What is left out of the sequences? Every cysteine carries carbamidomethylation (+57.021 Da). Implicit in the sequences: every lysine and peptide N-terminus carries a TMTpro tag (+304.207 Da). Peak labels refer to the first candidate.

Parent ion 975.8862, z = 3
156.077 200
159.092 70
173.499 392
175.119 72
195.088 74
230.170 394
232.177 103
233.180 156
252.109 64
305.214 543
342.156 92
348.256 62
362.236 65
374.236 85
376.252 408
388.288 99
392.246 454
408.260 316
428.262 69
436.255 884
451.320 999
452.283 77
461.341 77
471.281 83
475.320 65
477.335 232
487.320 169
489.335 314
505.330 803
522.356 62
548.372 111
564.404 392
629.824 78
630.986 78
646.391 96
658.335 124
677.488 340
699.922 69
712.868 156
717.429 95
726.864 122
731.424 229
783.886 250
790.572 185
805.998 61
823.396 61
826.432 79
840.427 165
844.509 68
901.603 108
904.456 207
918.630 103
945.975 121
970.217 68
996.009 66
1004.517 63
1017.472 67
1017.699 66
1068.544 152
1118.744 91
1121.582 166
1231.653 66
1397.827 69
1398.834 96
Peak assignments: {"y1": 451.320, "y2": 564.404, "y3": 677.488, "y4": 790.572, "y5": 918.630, "y6": 1017.699, "y7": 1118.744, "y11^2": 805.998, "b1": 436.255, "b3": 646.391, "b4": 717.429, "b8": 1121.582, "b9^2": 629.824, "b10^2": 658.335, "b11^2": 726.864, "b12^2": 783.886, "b13^2": 840.427, "b14^2": 904.456, "b16^2": 1004.517, "b17^2": 1068.544, "y5-NH3": 901.603, "b15-H2O^2": 945.975, "b16-NH3^2": 996.009, "a1": 408.260, "precursor-NH3^3": 970.217, "int HG": 195.088, "int HN": 252.109, "cleaved tag": 305.214}
Proposed peptide: MPLATSTDHGHNLQTVQLLIK
Chance of being right: 99%
Modified residues: only the fixed ones
Molecular formula: C117[13C]14H219N31[15N]4O37S
Monoisotopic mass: 2924.6403 Da
Error: -1.2 ppm
Cleavages seen: 16 of 20
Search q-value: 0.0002
Species: Rattus norvegicus
Neutral mass: 2924.637 Da

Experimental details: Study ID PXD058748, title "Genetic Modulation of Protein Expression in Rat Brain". Source organism: Rattus norvegicus. Sample details: material: whole brain. Enzyme used for proteolysis: trypsin. The spectra come from Orbitrap Fusion, and fragmentation was by HCD.